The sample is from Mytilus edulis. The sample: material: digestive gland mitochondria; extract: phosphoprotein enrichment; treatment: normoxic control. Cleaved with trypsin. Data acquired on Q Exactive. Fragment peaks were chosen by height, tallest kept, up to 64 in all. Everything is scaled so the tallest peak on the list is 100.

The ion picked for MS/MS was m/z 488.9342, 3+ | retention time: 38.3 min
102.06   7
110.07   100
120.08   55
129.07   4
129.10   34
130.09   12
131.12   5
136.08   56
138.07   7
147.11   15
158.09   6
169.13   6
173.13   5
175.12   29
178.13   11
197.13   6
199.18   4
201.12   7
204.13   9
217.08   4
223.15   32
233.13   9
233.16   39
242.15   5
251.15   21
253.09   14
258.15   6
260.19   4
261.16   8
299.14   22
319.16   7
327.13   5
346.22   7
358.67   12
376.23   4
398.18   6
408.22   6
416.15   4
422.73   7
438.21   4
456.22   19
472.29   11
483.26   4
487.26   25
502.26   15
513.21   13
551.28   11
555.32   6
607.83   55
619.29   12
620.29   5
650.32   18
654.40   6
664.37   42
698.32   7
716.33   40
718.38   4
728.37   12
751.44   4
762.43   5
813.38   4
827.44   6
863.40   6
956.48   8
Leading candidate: HLLQEVSRPTER
Confidence: 0.99
Modified residues: none; Theoretical neutral mass: 1463.7845 Da; Precursor error: -2.5 ppm; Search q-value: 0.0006; Protein: EXOC1 (MEDL_20366, A0A8S3RHU5); Precursor neutral mass: 1463.781 Da
Explained peaks: 110.07 [H immonium]; 607.83 [y10^2]; 664.37 [y11^2]; 223.15 [a2]; 175.12 [y1]; 251.15 [b2]; 502.26 [y4]; 728.37 [y6-NH3]; 551.28 [y9^2]; 956.48 [y8-NH3]; 102.06 [E immonium]; 422.73 [y7^2]; 346.22 [b3-H2O]; 158.09 [y1-NH3]; 827.44 [y7-NH3]; 242.15 [internal LQ]